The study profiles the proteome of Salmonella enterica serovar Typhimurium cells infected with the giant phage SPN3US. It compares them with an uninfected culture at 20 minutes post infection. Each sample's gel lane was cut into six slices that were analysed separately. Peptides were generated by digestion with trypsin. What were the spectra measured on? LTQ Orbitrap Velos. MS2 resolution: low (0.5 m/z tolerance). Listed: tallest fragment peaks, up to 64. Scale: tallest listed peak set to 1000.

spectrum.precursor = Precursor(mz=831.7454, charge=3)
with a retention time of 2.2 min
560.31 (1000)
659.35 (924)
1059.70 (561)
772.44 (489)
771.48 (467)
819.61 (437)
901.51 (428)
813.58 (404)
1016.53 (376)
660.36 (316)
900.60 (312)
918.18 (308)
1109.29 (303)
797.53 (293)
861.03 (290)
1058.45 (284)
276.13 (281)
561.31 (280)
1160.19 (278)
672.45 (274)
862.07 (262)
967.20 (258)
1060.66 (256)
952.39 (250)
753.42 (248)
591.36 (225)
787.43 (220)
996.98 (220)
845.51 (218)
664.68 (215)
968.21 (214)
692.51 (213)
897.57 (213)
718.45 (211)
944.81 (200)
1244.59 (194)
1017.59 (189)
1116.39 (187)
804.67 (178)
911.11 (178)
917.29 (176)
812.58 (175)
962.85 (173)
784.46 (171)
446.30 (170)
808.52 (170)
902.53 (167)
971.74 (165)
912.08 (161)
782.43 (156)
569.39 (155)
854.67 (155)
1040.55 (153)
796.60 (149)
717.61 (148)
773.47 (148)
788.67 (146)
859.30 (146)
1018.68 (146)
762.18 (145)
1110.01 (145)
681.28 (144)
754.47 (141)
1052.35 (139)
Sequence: VDVGSTLVESAGETMDEIVNAVTR at M+1 (fairly confident)
Chemical formula: C103H174N28O41S; Precursor neutral mass: 2492.214 Da (M+1 peak)
Ions assigned:
560.31 (1000) [y5]
659.35 (924) [y6]
1059.70 (561) [b21^2]
772.44 (489) [y7]
771.48 (467) [b8]
819.61 (437) [unknown]
901.51 (428) [y8]
813.58 (404) [unknown]
1016.53 (376) [y9]
660.36 (316) [y6 iso1]
900.60 (312) [b9]
918.18 (308) [unknown]
1109.29 (303) [b22^2]
797.53 (293) [unknown]
861.03 (290) [b17^2]
1058.45 (284) [b11]
276.13 (281) [y2]
561.31 (280) [y5 iso1]
1160.19 (278) [unknown]
672.45 (274) [b7]
862.07 (262) [unknown]
967.20 (258) [b19^2]
1060.66 (256) [unknown]
952.39 (250) [unknown]
753.42 (248) [b8-H2O or y14^2]
591.36 (225) [unknown]
787.43 (220) [b16-H2O^2]
996.98 (220) [unknown]
845.51 (218) [unknown]
664.68 (215) [unknown]
968.21 (214) [unknown]
692.51 (213) [unknown]
897.57 (213) [unknown]
718.45 (211) [unknown]
944.81 (200) [unknown]
1244.59 (194) [b13]
1017.59 (189) [y9 iso1]
1116.39 (187) [unknown]
804.67 (178) [unknown]
911.11 (178) [y17^2]
917.29 (176) [unknown]
812.58 (175) [unknown]
962.85 (173) [unknown]
784.46 (171) [unknown]
446.30 (170) [y4]
808.52 (170) [unknown]
902.53 (167) [y8 iso1]
971.74 (165) [unknown]
912.08 (161) [unknown]
782.43 (156) [unknown]
569.39 (155) [unknown]
854.67 (155) [unknown]
1040.55 (153) [b11-H2O]
796.60 (149) [b16^2]
717.61 (148) [unknown]
773.47 (148) [y7 iso1]
788.67 (146) [unknown]
859.30 (146) [unknown]
1018.68 (146) [unknown]
762.18 (145) [unknown]
1110.01 (145) [unknown]
681.28 (144) [unknown]
754.47 (141) [unknown]
1052.35 (139) [unknown]